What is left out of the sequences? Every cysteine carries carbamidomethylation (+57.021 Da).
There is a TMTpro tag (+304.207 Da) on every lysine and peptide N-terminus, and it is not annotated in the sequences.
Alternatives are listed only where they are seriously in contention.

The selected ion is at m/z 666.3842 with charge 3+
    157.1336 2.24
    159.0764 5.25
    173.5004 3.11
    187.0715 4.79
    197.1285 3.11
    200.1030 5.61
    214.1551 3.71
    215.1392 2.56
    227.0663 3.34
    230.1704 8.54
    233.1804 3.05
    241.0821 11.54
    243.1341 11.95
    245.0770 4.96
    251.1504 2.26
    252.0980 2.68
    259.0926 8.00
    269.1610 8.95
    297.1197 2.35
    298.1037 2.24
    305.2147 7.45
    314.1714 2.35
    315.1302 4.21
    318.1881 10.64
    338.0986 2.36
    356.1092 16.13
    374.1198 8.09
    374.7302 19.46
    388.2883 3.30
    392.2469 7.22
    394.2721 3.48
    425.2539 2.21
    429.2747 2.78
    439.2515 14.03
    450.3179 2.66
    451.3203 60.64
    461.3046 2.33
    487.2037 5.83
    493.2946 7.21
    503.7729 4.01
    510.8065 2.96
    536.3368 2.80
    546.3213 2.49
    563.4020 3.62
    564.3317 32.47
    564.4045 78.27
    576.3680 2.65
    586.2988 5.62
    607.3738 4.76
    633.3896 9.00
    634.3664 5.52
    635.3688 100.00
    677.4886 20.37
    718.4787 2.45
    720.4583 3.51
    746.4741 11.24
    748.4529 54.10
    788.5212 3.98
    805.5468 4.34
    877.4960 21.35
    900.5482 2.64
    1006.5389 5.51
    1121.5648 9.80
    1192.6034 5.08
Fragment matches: 451.3203 y1, 564.4045 y2, 677.4886 y3, 805.5468 y4, 392.2469 b1, 493.2946 b2, 564.3317 b3, 635.3688 b4, 748.4529 b5, 877.4960 b6, 1006.5389 b7, 1121.5648 b8, 1192.6034 b9, 788.5212 y4-NH3, 546.3213 b3-H2O, 536.3368 a3, 607.3738 a4, 720.4583 a5, 159.0764 internal DA-CO, 187.0715 internal DA, 200.1030 internal AQ, 215.1392 internal LE-CO, 227.0663 internal ED-H2O, 241.0821 internal EE-H2O, 243.1341 internal LE, 245.0770 internal ED, 259.0926 internal EE, 314.1714 internal ALE, 315.1302 internal DAQ, 356.1092 internal EED-H2O, 374.1198 internal EED, 487.2037 internal LEED, 305.2147 intact tag
Best candidate: STAALEEDAQILK, probability 99%
Elemental formula: C75[13C]14H151N17[15N]4O29; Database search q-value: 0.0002; Neutral mass: 1996.131 Da; Order taken from the database: none

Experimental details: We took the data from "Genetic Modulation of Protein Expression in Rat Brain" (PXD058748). The biological source of the sample is Rattus norvegicus. The sample: material: whole brain. The peptides come from proteins digested with trypsin. Acquisition: HCD on Orbitrap Fusion.